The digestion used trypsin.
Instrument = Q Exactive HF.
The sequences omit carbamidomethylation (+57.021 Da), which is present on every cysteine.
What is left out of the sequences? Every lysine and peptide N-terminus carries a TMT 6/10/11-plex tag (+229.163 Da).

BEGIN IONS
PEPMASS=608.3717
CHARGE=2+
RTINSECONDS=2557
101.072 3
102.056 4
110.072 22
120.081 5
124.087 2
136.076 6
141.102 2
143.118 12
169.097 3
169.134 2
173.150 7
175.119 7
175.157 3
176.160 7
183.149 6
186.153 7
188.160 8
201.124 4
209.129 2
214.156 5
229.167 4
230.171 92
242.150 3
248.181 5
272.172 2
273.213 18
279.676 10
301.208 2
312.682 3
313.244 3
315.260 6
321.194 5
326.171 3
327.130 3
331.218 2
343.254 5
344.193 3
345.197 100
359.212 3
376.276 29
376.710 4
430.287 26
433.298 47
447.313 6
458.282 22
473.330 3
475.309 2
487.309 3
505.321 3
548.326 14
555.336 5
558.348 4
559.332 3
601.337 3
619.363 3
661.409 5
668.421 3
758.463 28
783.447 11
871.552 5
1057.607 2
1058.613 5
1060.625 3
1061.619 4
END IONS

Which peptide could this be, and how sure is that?
DIPIDGK 0.99

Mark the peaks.
376.28 = y1+, 433.30 = y2+, 548.33 = y3+, 661.41 = y4+, 758.46 = y5+, 871.55 = y6+, 345.20 = b1+, 458.28 = b2+, 555.34 = b3+, 668.42 = b4+, 783.45 = b5+, 430.29 = a2+, 326.17 = PID internal, 230.17 = cleaved tag